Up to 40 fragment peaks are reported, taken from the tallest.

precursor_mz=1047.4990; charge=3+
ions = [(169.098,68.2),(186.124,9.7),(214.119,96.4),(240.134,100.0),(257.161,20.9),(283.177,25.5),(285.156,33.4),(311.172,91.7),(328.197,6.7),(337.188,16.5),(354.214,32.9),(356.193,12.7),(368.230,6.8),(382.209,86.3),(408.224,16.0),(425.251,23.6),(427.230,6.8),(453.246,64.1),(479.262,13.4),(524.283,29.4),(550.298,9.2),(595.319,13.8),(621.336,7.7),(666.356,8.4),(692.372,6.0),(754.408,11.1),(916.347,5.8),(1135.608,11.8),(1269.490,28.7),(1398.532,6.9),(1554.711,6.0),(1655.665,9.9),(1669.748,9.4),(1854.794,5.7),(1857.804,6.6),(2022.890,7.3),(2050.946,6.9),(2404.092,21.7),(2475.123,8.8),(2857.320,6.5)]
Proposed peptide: AAAAPAAAAAPAAAAPAAKKEEPKEESDDDMGF
Reliability: very likely
Modifications: none
Molecular formula: C134H210N36O49S
Theoretical neutral mass: 3139.4768 Da
Precursor error: -0.5 ppm
Matched intensity: 82%
Cleavages seen: 13 of 32
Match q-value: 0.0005
Protein: Large ribosomal subunit protein uL10 (rplp-0, Q93572)
Location: 276-308
Order taken from the database: P11-A15, P16-A17, A18-K19, K20-E21, P23-F33
Annotated peaks:
int(AP): 169.098
a3: 186.124
b3: 214.119
int(AAP): 240.134
a4: 257.161
b4: 285.156
int(AAAP): 311.172
a5: 354.214
int(PAAK): 368.230
b5: 382.209
a6: 425.251
b6: 453.246
int(PAAAAP): 479.262
b7: 524.283
b8: 595.319
b9: 666.356
y11: 1269.490
y12: 1398.532
y14: 1655.665
y16: 1854.794
y18: 2022.890
y23: 2404.092
y24: 2475.123

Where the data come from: The analysed material came from Caenorhabditis elegans. The study asks whether the disordered C-terminal domain of the synaptonemal complex protein SYP-4 carries phosphorylation sites that regulate meiotic crossovers in C. elegans. HA-tagged SYP-4 was immunoprecipitated from meiotic nuclei of synchronised young adults (three biological replicates; two trypsin-digested, one chymotrypsin-digested) and analysed for phosphosites. There are no treatment or genotype comparisons. Sample conditions: strain: syp-4::ha(ie29); gfp::cosa-1(meIs8); genotype: HA-tagged SYP-4, GFP-tagged COSA-1; material: meiotic nuclei from germline; time: young adult (48 hours after L1); medium: peptone-enriched nematode growth medium with E. coli OP50; treatment: bait: anti-HA antibody (SYP-4::HA); extract: anti-HA immunoprecipitation, in-gel digestion. The protein sample was treated with chymotrypsin for digestion.